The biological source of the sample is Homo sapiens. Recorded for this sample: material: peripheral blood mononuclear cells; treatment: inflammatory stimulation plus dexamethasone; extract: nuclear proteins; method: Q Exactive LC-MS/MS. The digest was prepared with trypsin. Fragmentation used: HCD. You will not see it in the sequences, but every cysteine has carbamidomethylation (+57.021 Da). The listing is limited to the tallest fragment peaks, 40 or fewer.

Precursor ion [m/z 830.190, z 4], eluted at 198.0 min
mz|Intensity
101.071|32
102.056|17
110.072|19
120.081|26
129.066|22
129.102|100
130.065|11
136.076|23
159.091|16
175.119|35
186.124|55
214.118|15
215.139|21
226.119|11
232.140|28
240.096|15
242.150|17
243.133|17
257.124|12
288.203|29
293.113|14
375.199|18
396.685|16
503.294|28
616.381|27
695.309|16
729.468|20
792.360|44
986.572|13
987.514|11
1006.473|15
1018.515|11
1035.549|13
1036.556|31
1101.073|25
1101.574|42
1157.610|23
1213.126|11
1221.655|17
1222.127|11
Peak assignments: 186.124 is a2; 1101.574 is y9; 175.119 is y1; 101.071 is imm(Q); 1036.556 is y18²⁺; 503.294 is y4; 616.381 is y5; 1101.073 is y19²⁺; 1157.610 is y20²⁺; 136.076 is imm(Y); 215.139 is int EL-CO; 729.468 is y6; 375.199 is y3; 1221.655 is y21²⁺; 243.133 is int EL; 102.056 is imm(E); 242.150 is int LQ; 214.118 is b2; 293.113 is int YE; 986.572 is y8; 257.124 is int QQ; 1213.126 is y21-NH3²⁺; 987.514 is b17²⁺
Peptide matches:
- NVKYELQQLEGSSDRILELDQELIKAER with an M+1 precursor, probable, 90%
Modifications: none; Formula: C143H238N40O50; Monoisotopic mass: 3315.7310 Da; Protein: DNA repair protein RAD50 (RAD50, Q92878); Protein's organism: Homo sapiens; Measured neutral mass: 3316.731 Da (M+1 peak); Residues the ladder does not order: N1-V2, K3-Q7, G11-L17, E18-L19, Q21-E22, A26-E27